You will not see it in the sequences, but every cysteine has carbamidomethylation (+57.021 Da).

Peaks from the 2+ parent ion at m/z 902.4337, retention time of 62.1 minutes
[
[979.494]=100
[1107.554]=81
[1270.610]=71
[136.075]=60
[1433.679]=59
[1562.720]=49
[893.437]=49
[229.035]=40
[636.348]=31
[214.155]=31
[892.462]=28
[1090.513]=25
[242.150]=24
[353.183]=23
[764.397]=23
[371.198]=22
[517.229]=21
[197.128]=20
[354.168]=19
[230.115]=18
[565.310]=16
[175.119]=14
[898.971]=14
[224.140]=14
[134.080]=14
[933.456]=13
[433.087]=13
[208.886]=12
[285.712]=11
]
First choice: QLEYYQSQQASGFVR
Confidence: firm
Molecular formula: C80H118N22O26
Calculated monoisotopic mass: 1802.8588 Da
Precursor error: -3.3 ppm
Bond coverage: 10 of 14
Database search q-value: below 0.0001
Protein match: Protein ZNF365 (ZNF365, Q70YC5)
Species: Homo sapiens
Fragment assignments: imm Y = 136.08 | y1 = 175.12 | a2 = 214.16 | b2-H2O = 224.14 | b2 = 242.15 | b3-H2O = 353.18 | b3-NH3 = 354.17 | b4-NH3 = 517.23 | y5 = 565.31 | y6 = 636.35 | y7 = 764.40 | y8 = 892.46 | parent-H2O²⁺ = 893.44 | y9 = 979.49 | y10 = 1107.55 | y11 = 1270.61 | y12 = 1433.68 | y13 = 1562.72

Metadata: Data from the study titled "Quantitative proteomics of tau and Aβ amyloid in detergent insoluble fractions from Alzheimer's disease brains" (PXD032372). Species of origin: Homo sapiens. Recorded for this sample: material: frontal cortex; clinical group: Alzheimer's disease. Proteolysis was carried out with trypsin. Run on Orbitrap Eclipse, fragmented with HCD.